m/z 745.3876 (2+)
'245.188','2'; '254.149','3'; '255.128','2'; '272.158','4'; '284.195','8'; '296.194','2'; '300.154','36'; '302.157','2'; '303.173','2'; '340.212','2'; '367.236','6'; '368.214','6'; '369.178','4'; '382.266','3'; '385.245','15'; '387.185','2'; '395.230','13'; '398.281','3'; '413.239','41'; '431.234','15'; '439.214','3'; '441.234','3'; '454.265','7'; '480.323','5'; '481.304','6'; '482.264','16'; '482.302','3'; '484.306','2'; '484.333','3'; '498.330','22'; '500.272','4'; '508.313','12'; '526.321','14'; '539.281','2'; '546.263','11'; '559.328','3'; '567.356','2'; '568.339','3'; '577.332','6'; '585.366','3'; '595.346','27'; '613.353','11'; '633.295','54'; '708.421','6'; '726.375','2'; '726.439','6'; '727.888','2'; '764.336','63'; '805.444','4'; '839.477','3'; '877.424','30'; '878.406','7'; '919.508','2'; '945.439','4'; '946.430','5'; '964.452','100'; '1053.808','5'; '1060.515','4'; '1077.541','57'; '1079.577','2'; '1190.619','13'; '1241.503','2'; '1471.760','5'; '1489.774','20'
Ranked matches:
#1 EGLLLSLMSDQQR (very strong, 99%)
Modifications: none
Chemical formula: C62H108N18O22S
Precursor error: +0.0 ppm
Matched intensity: 81%
Bond coverage: 9 of 12
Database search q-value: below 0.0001
Protein: Exopolyphosphatase GppA (CCNA_01686, A0A0H3C8J7)
Protein positions: 339-351
Protein's organism: Caulobacter vibrioides
Assignments:
mz,ion
964.452,y8
764.336,y6
1077.541,y9
633.295,y5
413.239,b4
300.154,b3
877.424,y7
595.346,b6-H2O
498.330,a5
1489.774,precursor
431.234,y3
385.245,a4
526.321,b5
1190.619,y10
395.230,b4-H2O
508.313,b5-H2O
613.353,b6
546.263,y4
284.195,internal-GLL
708.421,b7-H2O
726.439,b7
946.430,y8-H2O
1060.515,y9-NH3
272.158,a3
839.477,b8-H2O
439.214,y7²⁺
539.281,y9²⁺
303.173,y2

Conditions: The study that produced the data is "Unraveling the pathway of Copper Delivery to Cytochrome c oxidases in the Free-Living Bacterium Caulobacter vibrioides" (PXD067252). Organism: Caulobacter vibrioides NA1000. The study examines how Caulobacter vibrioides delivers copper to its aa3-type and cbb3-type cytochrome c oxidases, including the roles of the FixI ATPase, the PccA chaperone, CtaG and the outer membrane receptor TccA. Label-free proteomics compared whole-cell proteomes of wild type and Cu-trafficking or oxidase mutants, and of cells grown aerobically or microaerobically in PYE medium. Conditions of this sample: strain: NA1000; material: whole cells. Proteins were subjected to digestion with trypsin. Which instrument? timsTOF Pro.